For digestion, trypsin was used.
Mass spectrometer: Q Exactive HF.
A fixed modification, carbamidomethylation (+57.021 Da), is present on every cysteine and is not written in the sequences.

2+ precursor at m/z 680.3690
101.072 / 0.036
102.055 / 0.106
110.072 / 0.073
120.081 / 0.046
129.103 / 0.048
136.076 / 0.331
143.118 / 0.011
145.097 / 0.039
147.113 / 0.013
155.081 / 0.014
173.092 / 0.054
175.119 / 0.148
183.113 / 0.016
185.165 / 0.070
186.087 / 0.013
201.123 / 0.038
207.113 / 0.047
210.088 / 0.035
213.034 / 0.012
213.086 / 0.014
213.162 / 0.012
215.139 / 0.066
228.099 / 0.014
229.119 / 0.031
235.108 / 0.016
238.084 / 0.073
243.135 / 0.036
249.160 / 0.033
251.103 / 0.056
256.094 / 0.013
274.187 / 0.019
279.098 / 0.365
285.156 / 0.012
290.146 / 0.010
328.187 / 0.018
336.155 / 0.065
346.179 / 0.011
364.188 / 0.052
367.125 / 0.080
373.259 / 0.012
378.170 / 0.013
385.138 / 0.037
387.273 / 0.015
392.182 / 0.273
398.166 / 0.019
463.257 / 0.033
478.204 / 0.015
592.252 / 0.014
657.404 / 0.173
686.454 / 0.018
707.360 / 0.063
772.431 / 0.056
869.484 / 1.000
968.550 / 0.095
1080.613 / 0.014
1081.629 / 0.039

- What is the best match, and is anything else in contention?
  1) YDIVPDANVVVR [very high]

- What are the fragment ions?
  136.08 → imm Y
175.12 → y1
185.17 → int(IV-CO)
186.09 → int(AN)
201.12 → int(DI-CO)
213.09 → int(PD)
213.16 → int(IV)
229.12 → int(DI)
251.10 → a2
274.19 → y2
279.10 → b2
285.16 → int(ANV)
328.19 → int(DIV)
364.19 → a3
373.26 → y3
392.18 → b3
398.17 → int(PDAN)
657.40 → y6
772.43 → y7
869.48 → y8
968.55 → y9
1081.63 → y10

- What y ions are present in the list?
  y1, y2, y3, y6, y7, y8, y9 and y10.

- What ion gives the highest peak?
  m/z 869.484 is due to y8, that is, the last 8 residues (PDANVVVR), charge 1+.